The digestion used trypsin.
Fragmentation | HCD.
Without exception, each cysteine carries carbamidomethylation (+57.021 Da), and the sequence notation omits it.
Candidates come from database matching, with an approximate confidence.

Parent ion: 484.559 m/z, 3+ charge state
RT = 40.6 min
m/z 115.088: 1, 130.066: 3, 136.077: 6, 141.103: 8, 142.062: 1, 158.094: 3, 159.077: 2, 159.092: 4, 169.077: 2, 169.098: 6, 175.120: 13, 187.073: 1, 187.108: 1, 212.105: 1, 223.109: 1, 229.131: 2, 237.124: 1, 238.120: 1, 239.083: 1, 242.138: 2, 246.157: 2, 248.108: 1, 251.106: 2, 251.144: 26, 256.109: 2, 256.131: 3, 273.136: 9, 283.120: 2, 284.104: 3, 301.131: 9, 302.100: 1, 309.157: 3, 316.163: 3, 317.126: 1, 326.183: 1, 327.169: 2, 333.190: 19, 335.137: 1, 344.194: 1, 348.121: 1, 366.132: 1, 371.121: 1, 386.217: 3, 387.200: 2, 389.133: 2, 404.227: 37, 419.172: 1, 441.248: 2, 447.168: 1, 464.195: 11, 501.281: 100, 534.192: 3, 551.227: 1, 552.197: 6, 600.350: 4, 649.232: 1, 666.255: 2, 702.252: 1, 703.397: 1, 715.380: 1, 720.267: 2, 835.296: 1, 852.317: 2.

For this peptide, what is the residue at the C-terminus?
Arginine (R)

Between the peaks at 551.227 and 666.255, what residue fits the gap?
A residue mass of 115.027, that of aspartate (D), matches the observed gap of 115.028.

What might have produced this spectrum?
NWYSDADVPASAR
Conf.: 99%
Alternative assignments: none in contention

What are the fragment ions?
136.077 [imm Y]; 141.103 [int(PA-CO)]; 158.094 [y1-NH3]; 159.077 [int(AS)]; 159.092 [imm W]; 169.098 [int(PA)]; 175.120 [y1]; 187.073 [int(DA)]; 223.109 [int(YS-CO)]; 229.131 [y2-NH3]; 238.120 [int(PAS-H2O)]; 242.138 [y5-H2O++]; 246.157 [y2]; 251.106 [int(YS)]; 251.144 [y5++]; 256.131 [int(PAS)]; 273.136 [a2]; 283.120 [b2-H2O]; 284.104 [b2-NH3]; 301.131 [b2]; 302.100 [int(DAD)]; 316.163 [y3-NH3]; 327.169 [int(PASA)]; 333.190 [y3]; 348.121 [int(YSD-H2O)]; 366.132 [int(YSD)]; 386.217 [y4-H2O]; 387.200 [y4-NH3]; 389.133 [int(SDAD)]; 404.227 [y4]; 447.168 [b3-NH3]; 464.195 [b3]; 501.281 [y5]; 551.227 [b4]; 600.350 [y6]; 649.232 [b5-NH3]; 666.255 [b5]; 715.380 [y7]; 720.267 [b6-NH3]; 835.296 [b7-NH3]; 852.317 [b7]

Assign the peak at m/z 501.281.
Peak at m/z 501.281, assigned y5: the last 5 residues (PASAR), charge 1+.

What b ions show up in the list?
b2, b3, b4, b5 and b7.